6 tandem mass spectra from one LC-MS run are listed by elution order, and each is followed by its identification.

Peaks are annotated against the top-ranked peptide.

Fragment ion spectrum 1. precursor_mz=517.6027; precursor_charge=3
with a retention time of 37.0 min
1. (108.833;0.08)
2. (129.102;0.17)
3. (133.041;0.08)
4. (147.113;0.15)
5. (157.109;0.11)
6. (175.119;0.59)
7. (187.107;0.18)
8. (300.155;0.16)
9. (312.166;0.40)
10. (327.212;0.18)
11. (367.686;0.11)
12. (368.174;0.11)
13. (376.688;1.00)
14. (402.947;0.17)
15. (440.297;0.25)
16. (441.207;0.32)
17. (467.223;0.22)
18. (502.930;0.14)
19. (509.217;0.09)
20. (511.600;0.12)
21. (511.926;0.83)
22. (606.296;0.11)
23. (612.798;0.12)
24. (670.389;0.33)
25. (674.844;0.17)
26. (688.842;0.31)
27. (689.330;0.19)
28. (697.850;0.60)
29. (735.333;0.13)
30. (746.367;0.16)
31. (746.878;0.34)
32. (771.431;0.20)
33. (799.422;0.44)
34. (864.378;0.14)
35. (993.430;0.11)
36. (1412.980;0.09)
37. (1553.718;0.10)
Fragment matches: 175.119 y1 | 467.223 y3 | 312.166 y4^2 | 376.688 y5^2 | 441.207 y6^2 | 612.798 y9^2 | 697.850 y11^2 | 327.212 b3 | 440.297 b4 | 670.389 b6 | 799.422 b7 | 688.842 b11^2 | 157.109 y1-18 | 606.296 y4-17 | 735.333 y5-17 | 367.686 y5-18^2 | 368.174 y5-17^2 | 864.378 y6-17 | 993.430 y7-17 | 689.330 y11-17^2 | 771.431 a7 | 511.600 p-18^3 | 511.926 p-17^3
Putative peptide: RGLITEEERYER
Certainty: near certain
Stretches of unproven order: G2-L3, T5-E6, Y10-E11

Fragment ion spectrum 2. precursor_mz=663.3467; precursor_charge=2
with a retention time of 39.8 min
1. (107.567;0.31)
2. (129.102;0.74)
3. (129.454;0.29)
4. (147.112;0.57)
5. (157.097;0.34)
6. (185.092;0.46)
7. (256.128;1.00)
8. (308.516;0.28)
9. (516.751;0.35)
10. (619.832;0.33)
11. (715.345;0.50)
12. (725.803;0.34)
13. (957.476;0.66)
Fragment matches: 147.112 y1 | 715.345 y6 | 957.476 y8 | 619.832 y11^2 | 185.092 b2 | 256.128 b3 | 516.751 b10^2 | 129.102 y1-18 | 157.097 a2
Putative peptide: SPALNKGYNSFK
Certainty: near certain
Stretches of unproven order: N5-K6, G7-S10

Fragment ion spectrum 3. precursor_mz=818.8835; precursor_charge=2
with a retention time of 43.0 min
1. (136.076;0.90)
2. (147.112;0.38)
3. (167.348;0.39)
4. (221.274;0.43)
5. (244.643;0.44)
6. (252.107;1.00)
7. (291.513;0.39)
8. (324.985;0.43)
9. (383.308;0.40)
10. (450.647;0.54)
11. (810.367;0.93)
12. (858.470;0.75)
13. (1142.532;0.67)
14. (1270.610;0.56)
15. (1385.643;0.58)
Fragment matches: 147.112 y1 | 1142.532 y9 | 1270.610 y10 | 1385.643 y11 | 252.107 b2 | 810.367 p-17^2 | 136.076 imm Y
Putative peptide: NHDKEFYQEIGEK
Certainty: very likely
Stretches of unproven order: N1-H2, E5-E12

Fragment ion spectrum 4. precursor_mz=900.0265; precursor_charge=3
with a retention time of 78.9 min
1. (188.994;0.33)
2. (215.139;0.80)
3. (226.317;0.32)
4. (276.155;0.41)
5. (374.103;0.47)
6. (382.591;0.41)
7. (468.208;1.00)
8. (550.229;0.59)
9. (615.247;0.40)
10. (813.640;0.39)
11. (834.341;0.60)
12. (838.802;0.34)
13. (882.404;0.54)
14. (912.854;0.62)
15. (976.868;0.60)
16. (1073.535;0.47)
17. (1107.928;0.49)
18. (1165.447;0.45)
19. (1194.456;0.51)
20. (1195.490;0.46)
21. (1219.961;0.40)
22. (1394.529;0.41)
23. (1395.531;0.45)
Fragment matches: 276.155 y2 | 550.229 y4 | 834.341 y6 | 1194.456 y9 | 1394.529 y11 | 976.868 y16^2 | 1219.961 y20-17^2 | 468.208 b4-18 | 615.247 b5-18 | 215.139 a2 | 1395.531 y11 M+1
Putative peptide: EIQDM[Oxidation]IEEDGQAEAEC[Carbamidomethyl]HFC[Carbamidomethyl]NEK
Certainty: very likely
Stretches of unproven order: E1-I6, E7-Q11, A12-E13, A14-C16, H17-F18, C19-N20, E21-K22

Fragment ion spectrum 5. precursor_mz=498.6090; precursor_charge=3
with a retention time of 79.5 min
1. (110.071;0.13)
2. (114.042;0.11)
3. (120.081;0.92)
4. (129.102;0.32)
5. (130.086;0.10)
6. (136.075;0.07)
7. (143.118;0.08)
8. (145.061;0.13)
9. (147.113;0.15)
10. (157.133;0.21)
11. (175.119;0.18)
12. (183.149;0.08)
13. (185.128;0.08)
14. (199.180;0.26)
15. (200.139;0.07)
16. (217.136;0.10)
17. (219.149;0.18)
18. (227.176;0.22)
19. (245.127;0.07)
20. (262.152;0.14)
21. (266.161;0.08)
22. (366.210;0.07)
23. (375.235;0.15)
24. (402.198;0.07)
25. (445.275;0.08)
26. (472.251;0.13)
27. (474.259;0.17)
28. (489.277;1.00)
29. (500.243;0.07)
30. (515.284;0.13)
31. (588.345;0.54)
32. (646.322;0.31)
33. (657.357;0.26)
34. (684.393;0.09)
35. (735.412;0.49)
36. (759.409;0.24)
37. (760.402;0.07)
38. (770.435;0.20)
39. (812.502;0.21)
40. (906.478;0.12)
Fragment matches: 175.119 y1 | 262.152 y2 | 375.235 y3 | 489.277 y4 | 588.345 y5 | 735.412 y6 | 646.322 b6 | 759.409 b7 | 906.478 b8 | 245.127 y2-17 | 472.251 y4-17 | 217.136 a2 | 157.133 internal AI-28 | 185.128 internal AI | 402.198 internal KDSA | 120.081 imm F
Putative peptide: LMKDSAIFVNISR
Certainty: near certain
Stretches of unproven order: L1-A6

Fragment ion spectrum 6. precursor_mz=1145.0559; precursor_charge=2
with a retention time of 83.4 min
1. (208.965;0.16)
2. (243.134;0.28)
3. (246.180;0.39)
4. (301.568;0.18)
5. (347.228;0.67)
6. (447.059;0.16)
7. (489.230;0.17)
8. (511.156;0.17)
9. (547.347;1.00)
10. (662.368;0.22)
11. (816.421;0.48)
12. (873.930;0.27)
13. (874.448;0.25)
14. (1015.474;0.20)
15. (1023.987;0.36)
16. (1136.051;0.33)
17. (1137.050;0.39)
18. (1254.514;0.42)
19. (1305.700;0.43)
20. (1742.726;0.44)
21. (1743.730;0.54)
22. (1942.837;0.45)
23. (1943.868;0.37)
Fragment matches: 246.180 y2 | 347.228 y3 | 547.347 y5 | 662.368 y6 | 1305.700 y12 | 816.421 y14^2 | 873.930 y15^2 | 1023.987 y18^2 | 243.134 b2 | 1254.514 b11 | 1015.474 y18-17^2 | 1136.051 p-18^2 | 489.230 internal PYLD
Putative peptide: LEANDDYYGGRPYLDTVTVK
Certainty: very likely
Stretches of unproven order: L1-E2, A3-D5, G9-R11, P12-L14, T16-V17, V19-K20

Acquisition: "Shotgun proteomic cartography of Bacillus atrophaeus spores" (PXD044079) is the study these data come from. Sample organism: Bacillus atrophaeus ATCC 9372. Recorded for this sample: strain: ATCC 9372; material: spores; extract: SDS-PAGE single band, trypsin digest. The peptides result from digestion with trypsin. MS used: Q Exactive HF.